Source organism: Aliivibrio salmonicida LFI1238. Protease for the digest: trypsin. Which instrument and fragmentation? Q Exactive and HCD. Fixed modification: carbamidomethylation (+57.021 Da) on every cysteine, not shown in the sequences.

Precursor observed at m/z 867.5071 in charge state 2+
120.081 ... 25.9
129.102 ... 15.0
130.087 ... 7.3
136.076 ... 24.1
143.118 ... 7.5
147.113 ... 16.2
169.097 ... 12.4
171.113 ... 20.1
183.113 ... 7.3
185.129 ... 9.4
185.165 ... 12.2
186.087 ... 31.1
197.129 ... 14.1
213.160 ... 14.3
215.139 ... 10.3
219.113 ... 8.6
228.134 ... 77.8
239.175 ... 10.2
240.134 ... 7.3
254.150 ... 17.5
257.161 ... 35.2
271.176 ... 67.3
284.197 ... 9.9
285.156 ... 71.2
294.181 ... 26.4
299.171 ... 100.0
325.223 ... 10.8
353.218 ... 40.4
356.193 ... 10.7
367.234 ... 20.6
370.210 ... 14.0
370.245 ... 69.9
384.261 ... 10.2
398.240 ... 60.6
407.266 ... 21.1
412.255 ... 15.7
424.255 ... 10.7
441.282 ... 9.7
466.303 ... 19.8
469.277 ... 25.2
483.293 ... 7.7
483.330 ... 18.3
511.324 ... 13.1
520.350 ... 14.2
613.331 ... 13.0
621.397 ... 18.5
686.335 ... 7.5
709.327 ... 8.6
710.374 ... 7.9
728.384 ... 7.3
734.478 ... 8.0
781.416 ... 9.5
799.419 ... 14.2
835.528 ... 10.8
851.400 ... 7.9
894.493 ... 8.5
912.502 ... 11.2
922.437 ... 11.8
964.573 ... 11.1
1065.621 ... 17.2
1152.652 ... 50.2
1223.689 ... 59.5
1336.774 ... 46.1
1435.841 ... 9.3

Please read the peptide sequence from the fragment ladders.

A precursor at m/z 867.5071 with charge 2+ means a neutral mass of 1733.000 Da.

Starting from water plus a proton (19.018), the y series reads from the C-terminus:
y1 147.113: +128.095 = K
y2 294.181: +147.068 = F
y3 407.266: +113.085 = L/I
y4 520.350: +113.084 = L/I
y5 621.397: +101.047 = T
y6 734.478: +113.081 = L/I
y7 835.528: +101.050 = T
y8 964.573: +129.045 = E
y9 1065.621: +101.048 = T
y10 1152.652: +87.031 = S
y11 1223.689: +71.037 = A
y12 1336.774: +113.085 = L/I
y13 1435.841: +99.067 = V
Gap between the last y ion and the whole peptide (MH+): 298.17 = a gap of unknown composition

Start at 1.007 (a proton) and follow the b series from the N-terminus:
b2 171.113: +170.106 = a gap, perhaps A + V, or G + L/I
b3 228.134: +57.021 = G
b4 299.171: +71.037 = A
b5 398.240: +99.069 = V
b6 511.324: +113.084 = L/I

These singly charged ions give only part of the sequence: [170.106 Da]GAVLASTETLTLLFK. Each L may be isoleucine.

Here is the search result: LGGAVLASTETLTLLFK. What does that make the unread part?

- LG: calculated 170.106, observed 170.106
Calculated mass 1732.997 Da; observed 1733.000 Da.

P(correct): 99%
Peak labels: 120.081: Imm-F, 129.102: y1-H2O, 130.087: y1-NH3, 143.118: a2, 147.113: y1, 171.113: b2, 185.129: int. LA, 185.165: int. VL-CO, 186.087: int. GGA, 197.129: int. TL-H2O, 213.160: int. VL, 215.139: int. TL, 228.134: b3, 271.176: a4, 284.197: int. AVL, 285.156: int. GGAV, 294.181: y2, 299.171: b4, 370.245: a5, 398.240: b5, 407.266: y3, 483.330: a6, 511.324: b6, 520.350: y4, 621.397: y5, 734.478: y6, 835.528: y7, 964.573: y8, 1065.621: y9, 1152.652: y10, 1223.689: y11, 1336.774: y12, 1435.841: y13